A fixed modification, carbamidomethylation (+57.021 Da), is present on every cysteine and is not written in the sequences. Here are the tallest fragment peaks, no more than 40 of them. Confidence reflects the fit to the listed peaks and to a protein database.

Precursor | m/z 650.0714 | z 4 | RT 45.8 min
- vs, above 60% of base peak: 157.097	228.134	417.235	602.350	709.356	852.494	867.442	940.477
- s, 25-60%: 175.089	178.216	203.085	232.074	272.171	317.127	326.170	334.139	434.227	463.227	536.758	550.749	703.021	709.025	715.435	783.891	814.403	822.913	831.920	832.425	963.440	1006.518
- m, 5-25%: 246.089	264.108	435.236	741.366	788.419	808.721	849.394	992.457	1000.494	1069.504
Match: GVAM(ox)NPVEHPFGGGNHQHIGKPSTI
Probability: 0.30
Close rivals: GVAMNPVEHP(ox)FGGGNHQHIGKPSTI, 0.30; GVAMNPVEHPFGGGNH(ox)QHIGKPSTI, 0.15
The peaks do not settle the modification site.
Neutral mass: 2596.256 Da
Marked peaks under the best match: 417.24 (y4), 602.35 (y6), 715.44 (y7), 852.49 (y8), 1006.52 (y19^2), 814.40 (y23^3), 157.10 (b2), 228.13 (b3), 326.17 (internal-PVE), 463.23 (internal-PVEH)

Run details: Taxonomy: Homo sapiens. The sample: material: retinal pigment epithelium, organelle-enriched fraction; clinical group: no AMD (Minnesota Grading System stage 1). Peptides were produced with trypsin as the protease. Mass spectrometer used: Orbitrap Fusion Lumos.